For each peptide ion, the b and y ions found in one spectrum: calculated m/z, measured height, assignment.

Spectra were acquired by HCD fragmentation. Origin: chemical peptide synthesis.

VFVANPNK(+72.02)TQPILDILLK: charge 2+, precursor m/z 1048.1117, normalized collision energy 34
147.113 13 y1
247.144 100 b2
260.197 19 y2
346.213 41 b3
373.281 19 y3
417.250 12 b4
486.365 14 y4
531.293 11 b5
601.392 15 y5
628.345 2 b6
714.476 18 y6
782.969 14 y13 2+
924.613 76 y8
942.504 2 b8
1052.671 13 y9
1153.719 28 y10
1171.611 6 b10
1353.835 11 y11
1467.878 8 y12
1564.931 47 y13
1678.974 6 y14
1750.011 3 y15

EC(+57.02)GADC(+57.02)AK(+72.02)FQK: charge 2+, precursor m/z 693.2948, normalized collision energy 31
147.113 57 y1
275.171 37 y2
347.102 55 b3
422.240 100 y3
484.729 5 y7 2+
620.242 10 b10 2+
622.356 52 y4
853.424 13 y6
1096.509 24 y9

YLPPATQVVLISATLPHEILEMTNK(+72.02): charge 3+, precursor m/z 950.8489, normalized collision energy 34
110.071 17 y1 2+
277.155 28 b2
283.136 6 y4 2+
593.792 20 y9 2+
642.319 42 y10 2+
694.308 22 y5
807.392 30 y6
920.476 20 y7
1049.518 36 y8
1186.577 18 y9
1283.630 100 y10
1396.714 10 y11
1497.762 5 y12
1568.799 11 y13
1655.831 16 y14
1768.915 10 y15

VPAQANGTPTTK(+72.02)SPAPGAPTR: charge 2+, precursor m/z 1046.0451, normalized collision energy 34
175.119 9 y1
197.128 16 b2
268.166 5 b3
373.219 16 y3
396.224 10 b4
467.261 5 b5
581.304 11 b6
598.331 28 y6
739.373 6 b8
766.421 34 y8
853.453 29 y9
996.511 6 y20 2+
1053.569 9 y10
1154.616 9 y11
1352.717 100 y13
1453.765 12 y14
1510.786 12 y15
1624.829 18 y16
1695.866 9 y17

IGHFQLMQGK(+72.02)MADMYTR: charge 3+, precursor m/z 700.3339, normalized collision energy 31
171.113 6 b2
175.119 42 y1
276.167 15 y2
292.153 1 b5 2+
308.172 7 b3
439.230 16 y3
444.191 8 y7 2+
455.240 9 b4
478.245 3 b8 2+
544.249 1 y8 2+
570.270 57 y4
583.299 33 b5
606.813 4 b10 2+
685.297 45 y5
696.383 29 b6
756.334 66 y6
765.366 2 b13 2+
822.881 3 y13 2+
827.423 19 b7
887.375 100 y7
955.482 15 b8
1087.491 10 y8
1144.513 19 y9
1212.619 10 b10
1272.571 4 y10

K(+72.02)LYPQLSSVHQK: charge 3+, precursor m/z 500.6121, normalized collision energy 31
138.089 2 y2 2+
147.113 44 y1
206.619 1 y3 2+
239.139 10 b3 2+
275.171 30 y2
287.665 6 b4 2+
299.669 9 y5 2+
314.207 50 b2
343.185 18 y6 2+
351.695 5 b5 2+
412.230 34 y3
451.753 2 b7 2+
463.756 5 y8 2+
477.271 100 b3
495.269 19 b8 2+
511.299 5 y4
512.283 44 y9 2+
593.814 12 y10 2+
598.331 24 y5
613.332 1 b10 2+
650.356 2 y11 2+
685.363 95 y6
702.382 32 b5
798.447 22 y7
926.505 1 y8
989.530 2 b8
1023.558 2 y9
1088.599 1 b9

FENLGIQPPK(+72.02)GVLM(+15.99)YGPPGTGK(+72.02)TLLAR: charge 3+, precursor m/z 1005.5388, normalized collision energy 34
175.119 53 y1
246.156 15 y2
277.118 23 b2
359.240 17 y3
391.161 25 b3
472.324 8 y4
543.319 31 y10 2+
561.267 18 b5
573.372 16 y5
591.846 80 y11 2+
674.351 9 b6
733.406 9 b13 2+
802.409 15 b7
830.509 13 y7
931.557 9 y8
988.579 22 y9
1085.631 70 y10
1107.104 46 y20 2+
1182.684 100 y11
1239.706 80 y12
1402.769 27 y13
1549.804 8 y14

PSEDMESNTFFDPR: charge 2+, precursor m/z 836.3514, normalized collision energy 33
175.119 9 y1
185.092 5 b2
272.172 100 y2
314.135 3 b3
387.199 1 y3
429.162 12 b4
534.267 2 y4
560.202 2 b5
681.336 2 y5
689.245 4 b6
776.277 1 b7
782.383 3 y6
896.426 3 y7
983.458 7 y8
1112.501 7 y9
1243.541 4 y10
1358.568 4 y11
1400.531 4 b12
1487.611 2 y12
1574.643 4 y13

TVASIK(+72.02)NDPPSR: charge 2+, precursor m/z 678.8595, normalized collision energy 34
175.119 5 y1
201.123 24 b2
272.160 7 b3
359.193 4 b4
443.225 3 y7 2+
456.257 100 y4
472.277 2 b5
499.761 1 b9 2+
499.767 1 y8 2+
543.283 2 y9 2+
571.283 3 y5
578.801 1 y10 2+
591.804 1 b11 2+
672.393 1 b6
685.326 10 y6
885.442 22 y7
901.463 1 b8
998.515 8 b9
998.527 8 y8
1085.559 16 y9
1156.596 24 y10
1255.664 1 y11